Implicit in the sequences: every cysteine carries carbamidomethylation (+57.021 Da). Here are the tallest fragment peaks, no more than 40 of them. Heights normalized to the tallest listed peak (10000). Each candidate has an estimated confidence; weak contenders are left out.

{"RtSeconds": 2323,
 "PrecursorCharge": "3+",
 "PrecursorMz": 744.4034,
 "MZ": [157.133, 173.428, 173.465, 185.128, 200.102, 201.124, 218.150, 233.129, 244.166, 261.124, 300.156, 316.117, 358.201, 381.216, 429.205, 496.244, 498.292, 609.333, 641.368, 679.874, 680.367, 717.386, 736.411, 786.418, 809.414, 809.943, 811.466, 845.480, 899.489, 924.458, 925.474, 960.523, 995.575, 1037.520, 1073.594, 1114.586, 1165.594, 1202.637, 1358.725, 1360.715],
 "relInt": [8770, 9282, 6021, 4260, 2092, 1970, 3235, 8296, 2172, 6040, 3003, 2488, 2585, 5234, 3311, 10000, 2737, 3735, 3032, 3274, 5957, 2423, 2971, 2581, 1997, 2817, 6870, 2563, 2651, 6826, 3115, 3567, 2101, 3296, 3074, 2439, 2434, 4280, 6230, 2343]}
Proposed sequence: ALEGLEFLGVELDKEINSVR
Est. probability: 90%
Modified residues: none
Monoisotopic mass: 2230.1845 Da
Matched intensity: 27%
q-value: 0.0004
Protein: Acetate kinase (ackA, Q8RED7)
Position in protein: 343-362
Organism: Fusobacterium nucleatum
Precursor neutral mass: 2230.188 Da
Order not fixed by the main ion series: A1-L2, E3-E6, G9-V10, L12-D13, E15-R20
Peak identities: 157.133: a2; 185.128: b2; 300.156: int LEG; 679.874: y12++; 717.386: y6; 736.411: y13++; 809.943: y14++; 845.480: y7; 1073.594: y9; 1202.637: y10; 1358.725: y12

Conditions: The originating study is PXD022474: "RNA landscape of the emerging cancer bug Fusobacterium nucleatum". Sample organism: Fusobacterium nucleatum subsp. nucleatum ATCC 23726. Sample conditions: strain: ATCC 23726. Digested with trypsin. The fragmentation method was HCD, and the measurements were made on Orbitrap Fusion.